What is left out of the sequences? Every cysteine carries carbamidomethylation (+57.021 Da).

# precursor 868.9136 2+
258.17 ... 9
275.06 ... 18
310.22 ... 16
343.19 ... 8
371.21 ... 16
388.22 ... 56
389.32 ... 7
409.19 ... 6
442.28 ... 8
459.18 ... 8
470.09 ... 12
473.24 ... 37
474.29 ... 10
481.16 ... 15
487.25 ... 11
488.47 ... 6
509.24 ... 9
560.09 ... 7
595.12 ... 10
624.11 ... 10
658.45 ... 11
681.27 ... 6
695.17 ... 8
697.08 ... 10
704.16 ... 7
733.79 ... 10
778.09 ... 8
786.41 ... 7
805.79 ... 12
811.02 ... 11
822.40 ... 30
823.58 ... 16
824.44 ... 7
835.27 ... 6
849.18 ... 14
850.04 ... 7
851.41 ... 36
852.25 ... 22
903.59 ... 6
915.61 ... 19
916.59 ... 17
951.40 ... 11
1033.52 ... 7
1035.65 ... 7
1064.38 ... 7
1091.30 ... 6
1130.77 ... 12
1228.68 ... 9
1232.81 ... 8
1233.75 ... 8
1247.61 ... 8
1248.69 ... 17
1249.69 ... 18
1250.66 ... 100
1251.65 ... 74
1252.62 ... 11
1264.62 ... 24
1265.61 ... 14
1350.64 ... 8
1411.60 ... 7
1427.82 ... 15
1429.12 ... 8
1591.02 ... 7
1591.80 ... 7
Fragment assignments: 1250.66 y10+, 1251.65 y10+ isotope, 388.22 b3+, 473.24 y3+, 822.40 b7+, 1264.62 b11+, 915.61 y7+, 275.06 b2+, 310.22 y2+, 823.58 b7+ isotope, 371.21 b3-NH3+, 1427.82 b12+, 1265.61 b11+ isotope, 951.40 b8+, 487.25 b4+, 474.29 y3+ isotope, 258.17 b2-NH3+, 1247.61 b11-NH3+, 389.32 b3+ isotope, 1035.65 y8-NH3+, 786.41 y6+, 1064.38 b9+
Best candidate: CNLVPTDEITVYYK plus a sodium ion in place of a proton (+21.982 Da), site not determined
Probability: 0.90
Protein match: Isoleucine--tRNA ligase, cytoplasmic (IARS1, P41252)
Position in protein: 1001-1014
Protein's organism: Homo sapiens
Measured neutral mass: 1735.813 Da

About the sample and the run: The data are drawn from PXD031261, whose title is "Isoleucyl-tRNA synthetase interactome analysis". Origin (species): Homo sapiens. Sample conditions: strain: HEK293T; material: cells; extract: anti-Flag affinity purification eluate, in-gel tryptic digest. The proteins had been digested by trypsin. The peptide ions were fragmented by CID; the mass spectrometer was Orbitrap Fusion Lumos. Fragments were measured at unit resolution, so match them within 0.5 m/z.